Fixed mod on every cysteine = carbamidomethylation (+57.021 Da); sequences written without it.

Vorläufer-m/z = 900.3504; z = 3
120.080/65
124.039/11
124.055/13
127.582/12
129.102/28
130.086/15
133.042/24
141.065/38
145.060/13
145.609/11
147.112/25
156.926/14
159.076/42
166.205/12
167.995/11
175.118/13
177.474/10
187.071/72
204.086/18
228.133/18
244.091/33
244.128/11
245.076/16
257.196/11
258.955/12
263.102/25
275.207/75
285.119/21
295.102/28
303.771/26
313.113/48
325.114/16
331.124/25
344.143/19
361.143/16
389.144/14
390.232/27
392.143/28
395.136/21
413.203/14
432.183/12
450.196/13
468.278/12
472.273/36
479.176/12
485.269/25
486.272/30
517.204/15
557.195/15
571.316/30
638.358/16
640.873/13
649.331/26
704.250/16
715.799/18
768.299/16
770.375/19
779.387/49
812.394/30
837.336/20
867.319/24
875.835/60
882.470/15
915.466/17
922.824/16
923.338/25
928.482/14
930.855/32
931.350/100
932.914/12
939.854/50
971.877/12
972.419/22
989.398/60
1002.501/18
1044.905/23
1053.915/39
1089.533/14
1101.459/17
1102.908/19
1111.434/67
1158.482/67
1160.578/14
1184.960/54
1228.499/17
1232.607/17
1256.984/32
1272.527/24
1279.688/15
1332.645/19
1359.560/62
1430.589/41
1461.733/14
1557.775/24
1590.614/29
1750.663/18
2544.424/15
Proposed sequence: ADGSFDEVQCCASNGECYCVDKK [99%]
PTMs: only the fixed ones | Share of listed intensity explained: 65% | Bonds covered: 20 of 22 | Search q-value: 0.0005 | From protein: Equistatin (LOC116298417, A0A6P8I4D9) | Position in protein: 110-132 | Measured neutral mass: 2698.029 Da | Residues the ladder does not order: A1-D2, C19-V20
Annotated peaks: {"y15-NH3²⁺": 931.35, "y2": 275.21, "b2": 187.07, "y18²⁺": 1111.43, "y9": 1158.48, "F immonium": 120.08, "y11": 1359.56, "y14²⁺": 875.84, "y16²⁺": 989.40, "y19²⁺": 1184.96, "y15²⁺": 939.85, "b4-H2O": 313.11, "a2": 159.08, "y12": 1430.59, "y17²⁺": 1053.92, "y4-NH3": 472.27, "b3": 244.09, "y21²⁺": 1256.98, "y15-H2O²⁺": 930.86, "y6": 812.39, "y13": 1590.61, "FDE internal": 392.14, "y1-H2O": 129.10, "y3": 390.23, "y5": 649.33, "FD internal": 263.10, "y1": 147.11, "b4": 331.12, "C(cam) immonium": 133.04, "y14-NH3²⁺": 867.32, "y10": 1272.53, "y17-H2O²⁺": 1044.91, "y7": 972.42, "y18-NH3²⁺": 1102.91, "DEV internal": 344.14, "y14": 1750.66, "y12²⁺": 715.80, "VQ internal": 228.13, "y20²⁺": 1228.50, "y8": 1101.46, "b7-H2O": 704.25, "DE internal": 245.08, "y1-NH3": 130.09, "EVQC internal": 517.20, "GS internal": 145.06, "SFDE internal": 479.18, "DK internal": 244.13, "y2-H2O": 257.20}

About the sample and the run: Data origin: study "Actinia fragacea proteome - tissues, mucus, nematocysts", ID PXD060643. This one is from Actinia fragacea. The sample: extract: SDT buffer protein extract, trypsin digest. The peptides result from digestion with trypsin. MS instrument: Q Exactive HF.